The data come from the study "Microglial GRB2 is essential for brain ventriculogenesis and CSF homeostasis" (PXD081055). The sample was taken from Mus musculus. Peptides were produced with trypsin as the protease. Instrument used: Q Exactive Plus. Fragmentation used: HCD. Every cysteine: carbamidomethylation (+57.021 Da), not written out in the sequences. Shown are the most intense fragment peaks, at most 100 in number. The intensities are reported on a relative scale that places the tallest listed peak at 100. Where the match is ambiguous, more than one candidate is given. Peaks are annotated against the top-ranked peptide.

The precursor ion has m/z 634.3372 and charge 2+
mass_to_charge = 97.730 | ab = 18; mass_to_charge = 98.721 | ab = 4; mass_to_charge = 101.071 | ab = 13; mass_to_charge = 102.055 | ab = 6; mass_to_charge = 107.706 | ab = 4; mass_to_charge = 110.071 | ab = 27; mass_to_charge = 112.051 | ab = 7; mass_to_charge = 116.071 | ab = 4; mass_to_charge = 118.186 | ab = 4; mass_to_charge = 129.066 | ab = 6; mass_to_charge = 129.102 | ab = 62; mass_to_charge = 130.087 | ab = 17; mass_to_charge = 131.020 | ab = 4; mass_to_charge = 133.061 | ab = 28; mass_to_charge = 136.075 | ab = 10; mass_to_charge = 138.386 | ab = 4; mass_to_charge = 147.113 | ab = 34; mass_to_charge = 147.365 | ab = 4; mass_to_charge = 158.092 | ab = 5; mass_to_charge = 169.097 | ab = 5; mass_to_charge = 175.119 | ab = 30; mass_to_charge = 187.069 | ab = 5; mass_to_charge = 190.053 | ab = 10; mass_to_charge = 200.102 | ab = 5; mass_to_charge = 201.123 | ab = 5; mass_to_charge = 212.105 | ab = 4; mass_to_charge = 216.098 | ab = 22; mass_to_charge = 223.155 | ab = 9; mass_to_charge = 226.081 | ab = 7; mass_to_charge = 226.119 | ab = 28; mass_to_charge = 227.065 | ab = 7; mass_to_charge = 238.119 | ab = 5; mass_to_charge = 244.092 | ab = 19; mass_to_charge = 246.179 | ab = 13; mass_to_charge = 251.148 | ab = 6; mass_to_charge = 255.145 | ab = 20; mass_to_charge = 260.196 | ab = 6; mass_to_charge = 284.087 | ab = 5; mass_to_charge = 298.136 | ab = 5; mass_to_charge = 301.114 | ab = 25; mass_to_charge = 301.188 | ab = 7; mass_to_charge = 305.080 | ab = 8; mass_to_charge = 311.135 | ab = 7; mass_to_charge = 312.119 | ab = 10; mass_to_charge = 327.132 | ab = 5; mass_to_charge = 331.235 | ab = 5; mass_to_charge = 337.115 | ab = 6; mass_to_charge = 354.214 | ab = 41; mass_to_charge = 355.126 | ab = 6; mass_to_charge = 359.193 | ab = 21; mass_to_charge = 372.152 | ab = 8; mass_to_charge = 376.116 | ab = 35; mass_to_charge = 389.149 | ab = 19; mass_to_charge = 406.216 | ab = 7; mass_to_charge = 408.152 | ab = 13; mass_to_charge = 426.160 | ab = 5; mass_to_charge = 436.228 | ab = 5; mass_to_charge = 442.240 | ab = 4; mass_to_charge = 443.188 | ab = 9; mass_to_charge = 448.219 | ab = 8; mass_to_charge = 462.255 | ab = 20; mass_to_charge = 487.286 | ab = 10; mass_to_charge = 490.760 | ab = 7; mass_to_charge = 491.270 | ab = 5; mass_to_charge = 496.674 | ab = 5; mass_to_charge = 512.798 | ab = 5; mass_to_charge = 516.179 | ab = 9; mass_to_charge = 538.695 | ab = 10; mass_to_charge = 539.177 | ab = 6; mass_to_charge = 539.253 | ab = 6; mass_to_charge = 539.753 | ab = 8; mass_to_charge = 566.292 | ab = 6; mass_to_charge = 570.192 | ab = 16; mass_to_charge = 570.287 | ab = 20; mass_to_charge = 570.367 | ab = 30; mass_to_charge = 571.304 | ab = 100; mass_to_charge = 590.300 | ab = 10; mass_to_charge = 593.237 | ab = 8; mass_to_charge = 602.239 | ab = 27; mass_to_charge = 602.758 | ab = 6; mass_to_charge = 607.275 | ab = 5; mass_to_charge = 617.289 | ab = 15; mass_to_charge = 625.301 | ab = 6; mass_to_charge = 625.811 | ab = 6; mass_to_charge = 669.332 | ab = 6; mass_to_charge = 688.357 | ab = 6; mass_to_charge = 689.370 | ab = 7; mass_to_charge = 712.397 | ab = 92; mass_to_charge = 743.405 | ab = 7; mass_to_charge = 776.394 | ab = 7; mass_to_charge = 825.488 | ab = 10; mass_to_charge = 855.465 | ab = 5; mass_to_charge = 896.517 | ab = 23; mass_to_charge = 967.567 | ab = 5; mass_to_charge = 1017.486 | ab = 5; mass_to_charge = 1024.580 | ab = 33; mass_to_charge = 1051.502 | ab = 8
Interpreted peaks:
- 147.11: y1 +K
- 359.19: y3 +PD
- 487.29: y4 +K
- 712.40: y6 +PQ
- 825.49: y7 +L
- 896.52: y8 +A
- 967.57: y9 +A
- 1024.58: y10 +G
- 512.80: y10^2
- 244.09: b2 +DQ
- 301.11: b3 +G
- 372.15: b4 +A
- 443.19: b5 +A
- 129.10: y1-H2O
- 130.09: y1-NH3
- 226.08: b2-H2O
- 227.07: b2-NH3
- 284.09: b3-NH3
- 355.13: b4-NH3
- 426.16: b5-NH3
- 539.25: b6-NH3
- 216.10: a2
- 200.10: int(GAA)
- 354.21: int(PQK)
- 566.29: int(PQKPD)
- 101.07: Imm-Q
Possible peptides:
  DQGAALPQKPDK	firm
Elemental formula: C54H90N16O19 | Matched intensity: 38% | Bonds covered: 8 of 11 | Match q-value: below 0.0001 | Organism: Mus musculus | Neutral mass: 1266.660 Da